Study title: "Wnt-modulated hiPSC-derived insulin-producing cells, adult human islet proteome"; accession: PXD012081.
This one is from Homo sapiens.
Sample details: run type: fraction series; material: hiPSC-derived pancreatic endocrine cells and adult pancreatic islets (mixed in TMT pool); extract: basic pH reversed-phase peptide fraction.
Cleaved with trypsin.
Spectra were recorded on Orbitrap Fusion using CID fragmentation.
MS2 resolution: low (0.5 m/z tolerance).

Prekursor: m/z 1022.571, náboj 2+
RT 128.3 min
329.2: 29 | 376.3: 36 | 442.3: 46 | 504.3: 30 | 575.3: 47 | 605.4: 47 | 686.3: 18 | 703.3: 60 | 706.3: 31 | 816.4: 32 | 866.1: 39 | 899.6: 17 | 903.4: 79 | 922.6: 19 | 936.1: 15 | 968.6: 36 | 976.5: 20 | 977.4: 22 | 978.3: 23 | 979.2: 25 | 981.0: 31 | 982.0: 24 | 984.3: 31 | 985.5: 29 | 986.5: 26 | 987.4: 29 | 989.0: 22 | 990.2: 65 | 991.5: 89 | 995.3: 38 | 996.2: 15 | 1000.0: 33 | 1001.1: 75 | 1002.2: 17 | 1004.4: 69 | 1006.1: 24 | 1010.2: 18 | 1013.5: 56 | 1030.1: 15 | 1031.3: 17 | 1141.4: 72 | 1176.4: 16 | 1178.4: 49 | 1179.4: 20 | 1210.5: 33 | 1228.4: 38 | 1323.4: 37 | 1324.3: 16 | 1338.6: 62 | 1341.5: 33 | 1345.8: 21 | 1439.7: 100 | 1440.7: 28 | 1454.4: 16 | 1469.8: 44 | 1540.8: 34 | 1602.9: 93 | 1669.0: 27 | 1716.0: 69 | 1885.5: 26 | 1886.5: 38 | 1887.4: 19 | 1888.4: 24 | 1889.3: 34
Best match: (tmt)-VLYTC(cam)FQSIQAQK(tmt)
Assignment confidence: 0.99
Competing matches: none
Modifications: a TMT 6/10/11-plex tag on the N-terminus, carbamidomethylation on C5 and a TMT 6/10/11-plex tag on K13
Intensity explained: 49%
Bonds covered: 12 of 12
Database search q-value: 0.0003
From protein: Lys-63-specific deubiquitinase BRCC36 (BRCC3, P46736)
Species: Homo sapiens
Precursor neutral mass: 2043.127 Da
Annotation:
mz,ion
329.2,b1
376.3,y1
442.3,b2
504.3,y2
575.3,y3
605.4,b3
686.3,y4-NH3
703.3,y4
706.3,b4
816.4,y5
903.4,y6
1031.3,y7
1141.4,b7
1178.4,y8
1179.4,y8 13C
1228.4,b8
1338.6,y9
1341.5,b9
1439.7,y10
1440.7,y10 13C
1469.8,b10
1540.8,b11
1602.9,y11
1669.0,b12
1716.0,y12